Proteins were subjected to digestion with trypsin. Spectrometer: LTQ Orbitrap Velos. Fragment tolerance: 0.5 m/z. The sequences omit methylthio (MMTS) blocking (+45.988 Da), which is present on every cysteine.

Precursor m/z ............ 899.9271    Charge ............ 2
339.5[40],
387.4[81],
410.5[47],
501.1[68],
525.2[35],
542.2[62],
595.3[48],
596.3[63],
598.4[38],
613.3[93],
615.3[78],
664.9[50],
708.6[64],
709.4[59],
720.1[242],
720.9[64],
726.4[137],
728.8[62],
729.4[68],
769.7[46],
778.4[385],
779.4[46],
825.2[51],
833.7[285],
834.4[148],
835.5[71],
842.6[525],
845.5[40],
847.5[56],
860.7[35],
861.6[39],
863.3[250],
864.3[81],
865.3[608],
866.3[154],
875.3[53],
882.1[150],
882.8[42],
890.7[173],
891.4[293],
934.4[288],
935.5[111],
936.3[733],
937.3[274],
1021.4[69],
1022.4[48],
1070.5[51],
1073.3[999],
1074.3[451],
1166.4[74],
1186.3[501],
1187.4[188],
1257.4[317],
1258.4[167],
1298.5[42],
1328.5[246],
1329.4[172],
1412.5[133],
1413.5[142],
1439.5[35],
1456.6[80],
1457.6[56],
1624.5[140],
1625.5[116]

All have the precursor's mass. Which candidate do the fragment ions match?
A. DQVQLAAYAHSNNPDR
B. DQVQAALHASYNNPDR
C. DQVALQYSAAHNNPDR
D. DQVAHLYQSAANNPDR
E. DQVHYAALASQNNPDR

(B)

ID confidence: near certain
Assigned peaks: 387.4 = y3 | 501.1 = y4 | 525.2 = b5-NH3 | 542.2 = b5 | 595.3 = b6-H2O | 596.3 = b6-NH3 | 613.3 = b6 | 615.3 = y5 | 664.9 = y12 2+ | 726.4 = b7 | 728.8 = y13 2+ | 778.4 = y6 or y14 2+ | 842.6 = y15 2+ | 845.5 = b8-H2O | 863.3 = b8 | 864.3 = b8 M+1 | 865.3 = y7 | 866.3 = y7 M+1 | 890.7 = prec-H2O 2+ | 934.4 = b9 | 935.5 = b9 M+1 | 936.3 = y8 | 937.3 = y8 M+1 | 1021.4 = b10 | 1022.4 = b10 M+1 | 1073.3 = y9 | 1074.3 = y9 M+1 | 1166.4 = b11-H2O | 1186.3 = y10 | 1187.4 = y10 M+1 | 1257.4 = y11 | 1258.4 = y11 M+1 | 1298.5 = b12 | 1328.5 = y12 | 1329.4 = y12 M+1 | 1412.5 = b13 | 1413.5 = b13 M+1 | 1439.5 = y13-NH3 | 1456.6 = y13 | 1457.6 = y13 M+1 | 1624.5 = b15 | 1625.5 = b15 M+1